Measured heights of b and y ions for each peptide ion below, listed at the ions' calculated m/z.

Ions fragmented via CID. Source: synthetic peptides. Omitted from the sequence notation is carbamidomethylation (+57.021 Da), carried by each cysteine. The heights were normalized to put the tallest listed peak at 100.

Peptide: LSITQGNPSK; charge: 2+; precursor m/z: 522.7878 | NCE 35
147.11 1 y1
201.12 13 b2
234.14 3 y2
314.21 3 b3
315.66 2 y6^2
331.20 39 y3
366.19 4 y7^2
415.26 16 b4
422.73 47 y8^2
445.24 12 y4
466.25 11 y9^2
502.26 57 y5
543.31 11 b5
600.34 4 b6
630.32 44 y6
714.38 19 b7
731.37 100 y7
811.43 2 b8
844.45 46 y8
898.46 5 b9
931.48 14 y9

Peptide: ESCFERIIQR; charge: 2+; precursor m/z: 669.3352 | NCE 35
217.08 1 b2
303.18 7 y2
343.23 17 y5^2
377.11 2 b3
405.17 1 b6^2
407.75 1 y6^2
416.26 13 y3
461.71 2 b7^2
481.28 3 y7^2
518.25 1 b8^2
524.18 1 b4
529.35 16 y4
561.30 2 y8^2
604.81 100 y9^2
653.22 3 b5
685.45 6 y5
809.32 5 b6
814.49 1 y6
922.41 6 b7
961.56 1 y7
1035.49 12 b8
1163.55 25 b9
1208.62 1 y9

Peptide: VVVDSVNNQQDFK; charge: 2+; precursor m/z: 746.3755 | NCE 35
294.18 12 y2
298.21 4 b3
390.19 8 y6^2
409.21 10 y3
413.24 11 b4
447.21 3 y7^2
496.74 3 y8^2
500.27 16 b5
537.27 18 y4
540.26 9 y9^2
597.77 8 y10^2
599.34 45 b6
647.31 67 y11^2
665.33 14 y5
696.84 28 y12^2
779.37 17 y6
827.43 6 b8
893.41 100 y7
955.48 10 b9
992.48 19 y8
1079.51 30 y9
1083.54 10 b10
1194.54 29 y10
1198.57 14 b11
1293.61 18 y11
1345.64 26 b12
1392.68 1 y12

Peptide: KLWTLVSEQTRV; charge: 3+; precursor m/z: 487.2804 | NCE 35
188.12 1 y3^2
242.19 2 b2
252.15 3 y4^2
265.16 1 b4^2
274.19 8 y2
316.67 5 y5^2
321.70 3 b5^2
360.19 35 y6^2
371.24 29 b6^2
375.24 25 y3
409.72 12 y7^2
414.75 21 b7^2
466.26 4 y8^2
479.27 12 b8^2
503.29 51 y4
516.79 4 y9^2
529.31 6 b4
543.30 20 b9^2
593.83 7 b10^2
609.83 3 y10^2
632.34 15 y5
642.40 56 b5
666.37 1 y11^2
671.88 100 b11^2
719.37 35 y6
741.47 48 b6
818.44 2 y7
828.50 8 b7
957.54 2 b8
1032.57 1 y9

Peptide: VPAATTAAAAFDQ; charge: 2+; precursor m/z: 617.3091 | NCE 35
197.13 1 b2
262.10 37 y2
268.17 1 b3
339.20 2 b4
409.17 56 y3
440.25 4 b5
480.21 52 y4
541.30 4 b6
551.25 30 y5
612.34 1 b7
622.28 6 y6
683.37 35 b8
693.32 5 y7
754.41 66 b9
794.37 6 y8
825.45 100 b10
895.42 3 y9
966.45 1 y10
972.51 81 b11
1037.49 1 y11
1087.54 42 b12
1134.54 1 y12

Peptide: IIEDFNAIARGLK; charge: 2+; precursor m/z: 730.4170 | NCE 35
227.18 9 b2
260.20 1 y2
317.22 7 y3
329.22 2 y6^2
356.22 4 b3
364.74 1 y7^2
421.76 2 y8^2
471.24 13 b4
473.32 16 y4
495.30 38 y9^2
544.36 49 y5
552.81 37 y10^2
572.31 5 b10^2
600.82 24 b11^2
617.33 100 y11^2
657.36 38 b12^2
657.44 38 y6
673.88 37 y12^2
728.48 1 y7
732.36 1 b6
803.39 12 b7
842.52 50 y8
916.48 4 b8
987.51 2 b9
989.59 64 y9
1104.62 35 y10
1143.62 17 b10
1200.64 14 b11
1233.66 67 y11
1313.72 37 b12
1346.74 2 y12

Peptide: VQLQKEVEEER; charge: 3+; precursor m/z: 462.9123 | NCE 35
175.12 1 y1
217.11 1 y3^2
228.13 12 b2
281.63 1 y4^2
299.19 1 b5^2
304.16 3 y2
331.16 1 y5^2
341.22 2 b3
363.71 2 b6^2
395.68 1 y6^2
413.25 4 b7^2
433.20 4 y3
469.28 1 b4
477.77 1 b8^2
523.76 8 y8^2
542.29 1 b9^2
562.25 9 y4
580.30 100 y9^2
597.37 1 b5
606.81 1 b10^2
644.33 6 y10^2
661.32 2 y5
726.41 3 b6
790.36 1 y6
825.48 1 b7
918.45 1 y7
954.53 1 b8
1046.51 1 y8

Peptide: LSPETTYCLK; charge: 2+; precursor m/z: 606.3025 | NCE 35
201.12 1 b2
260.20 1 y2
298.18 1 b3
393.20 1 y6^2
420.23 1 y3
427.22 1 b4
457.72 1 y7^2
506.24 100 y8^2
528.27 1 b5
549.76 3 y9^2
583.29 1 y4
629.31 1 b6
684.34 1 y5
785.39 3 y6
792.38 1 b7
914.43 1 y7
952.41 1 b8
1011.48 7 y8
1065.49 1 b9
1098.51 1 y9

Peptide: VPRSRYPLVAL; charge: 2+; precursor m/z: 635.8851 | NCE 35
197.13 2 b2
203.14 10 y2
298.68 9 b5^2
302.21 2 y3
353.23 10 b3
380.22 4 b6^2
428.74 6 b7^2
440.26 4 b4
459.77 1 y8^2
485.29 33 b8^2
512.34 48 y5
534.82 35 b9^2
537.82 40 y9^2
570.34 100 b10^2
586.35 41 y10^2
596.36 20 b5
675.41 9 y6
759.43 6 b6
831.51 4 y7
856.48 3 b7
918.54 32 y8
969.56 1 b8
1068.63 1 b9
1074.64 3 y9
1139.67 2 b10

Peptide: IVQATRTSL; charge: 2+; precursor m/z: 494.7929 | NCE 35
213.16 36 b2
219.13 7 y2
238.65 1 y4^2
289.17 1 y5^2
320.18 7 y3
324.69 1 y6^2
335.21 1 b6^2
341.22 31 b3
385.73 4 b7^2
388.72 79 y7^2
412.26 16 b4
429.25 15 b8^2
438.25 13 y8^2
476.28 19 y4
513.30 5 b5
577.33 31 y5
648.37 63 y6
669.40 15 b6
770.45 14 b7
776.43 100 y7
857.48 9 b8
875.49 4 y8